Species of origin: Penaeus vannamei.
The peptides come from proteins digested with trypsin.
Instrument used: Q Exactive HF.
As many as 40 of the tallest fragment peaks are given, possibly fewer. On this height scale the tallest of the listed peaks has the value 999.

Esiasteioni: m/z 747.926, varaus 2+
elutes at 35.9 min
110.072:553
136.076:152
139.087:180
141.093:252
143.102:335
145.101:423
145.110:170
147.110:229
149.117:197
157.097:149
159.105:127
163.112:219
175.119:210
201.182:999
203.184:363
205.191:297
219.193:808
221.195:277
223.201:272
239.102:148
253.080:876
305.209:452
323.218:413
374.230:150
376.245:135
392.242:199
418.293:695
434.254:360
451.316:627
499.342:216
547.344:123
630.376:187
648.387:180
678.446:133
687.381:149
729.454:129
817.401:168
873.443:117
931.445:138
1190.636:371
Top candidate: [+304.2054]-SFYDNLK[+304.2054] [0.90]
PTMs: an iTRAQ 8-plex tag on the N-terminus and an iTRAQ 8-plex tag on K7
Elemental formula: C55[13C]14H107N15[15N]2O19
Monoisotopic mass: 1493.8340 Da
Source protein: Nose resistant-to-fluoxetine protein N-terminal domain-containing protein (C7M84_001858, A0A423TSM7)
Position in protein: 116-122
Protein's organism: Penaeus vannamei
Residues whose order the peaks leave open: F2-D4
Assignments: 451.316 y1, 305.209 whole tag, 392.242 b1, 817.401 b4, 136.076 Y immonium, 931.445 b5, 678.446 y3